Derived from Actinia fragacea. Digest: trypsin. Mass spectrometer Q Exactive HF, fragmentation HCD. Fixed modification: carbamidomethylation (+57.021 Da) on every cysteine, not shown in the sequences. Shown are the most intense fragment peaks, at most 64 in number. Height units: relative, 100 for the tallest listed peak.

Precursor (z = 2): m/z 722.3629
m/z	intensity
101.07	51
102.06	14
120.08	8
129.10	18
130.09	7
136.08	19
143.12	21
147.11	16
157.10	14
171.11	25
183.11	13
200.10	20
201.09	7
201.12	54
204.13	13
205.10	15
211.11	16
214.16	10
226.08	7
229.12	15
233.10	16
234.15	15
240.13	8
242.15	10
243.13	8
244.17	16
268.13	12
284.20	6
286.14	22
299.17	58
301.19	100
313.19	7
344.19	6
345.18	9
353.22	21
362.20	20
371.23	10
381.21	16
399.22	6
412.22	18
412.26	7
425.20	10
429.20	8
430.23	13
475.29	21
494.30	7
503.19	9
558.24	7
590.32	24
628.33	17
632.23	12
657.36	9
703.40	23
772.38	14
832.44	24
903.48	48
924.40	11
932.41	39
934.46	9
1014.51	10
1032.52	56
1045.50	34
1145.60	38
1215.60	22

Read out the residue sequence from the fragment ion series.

Neutral mass 1442.711 Da (precursor m/z 722.3629, 2+).

y series from the C-terminal end, starting value H2O + H+ (19.018):
y1 147.11: +128.09 = K
y2 204.13: +57.02 = G
y3 301.19: +97.06 = P
y4 430.23: +129.04 = E
y6 657.36: +227.13 = a gap that fits A + R, or L/I + N, or Q + V (order open)
y7 772.38: +115.02 = D
y8 932.41: +160.03 = C(+57.02)
y9 1045.50: +113.09 = L/I
y11 1215.60: +170.10 = a gap that fits A + V, or G + L/I (order open)
Going from the last y ion to the whole peptide (MH+): 228.12 = a gap that fits D + L/I, or E + V (order open)

b series, N-terminal residue first, counted from a proton (1.007):
b2 229.12: +228.11 = a gap that fits D + L/I, or E + V, or M + P (order open)
b3 286.14: +57.02 = G
b4 399.22: +113.08 = L/I

Sequence with mass gaps: {228.11}GLLCD{227.13}EPGK. L = Leu or Ile.

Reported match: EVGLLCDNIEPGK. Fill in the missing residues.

EV weighs 228.111, for the gap of 228.11.
NI weighs 227.127, for the gap of 227.13.
The peptide's calculated mass is 1442.708 Da.

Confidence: 99%
Assignments:
- a1+, 102.06
- y1-H2O+, 129.10
- y1-NH3+, 130.09
- y1+, 147.11
- a2+, 201.12
- y2+, 204.13
- b2-H2O+, 211.11
- b2+, 229.12
- b3-H2O+, 268.13
- GLL internal, 284.20
- b3+, 286.14
- y3+, 301.19
- a4+, 371.23
- b4-H2O+, 381.21
- b4+, 399.22
- y4-H2O+, 412.22
- y4+, 430.23
- b5-H2O+, 494.30
- LCDN internal, 503.19
- y6+, 657.36
- y7+, 772.38
- y8+, 932.41
- y9+, 1045.50
- y11+, 1215.60
Likely co-fragmented peptide: VAQLEAEIDIQSK [z=2] - b2+ 171.11, y2+ 234.15, b3+ 299.17, y3+ 362.20, b4+ 412.26, y4+ 475.29, y5+ 590.32, y6+ 703.40, y7+ 832.44, y8+ 903.48, y9+ 1032.52, y10+ 1145.60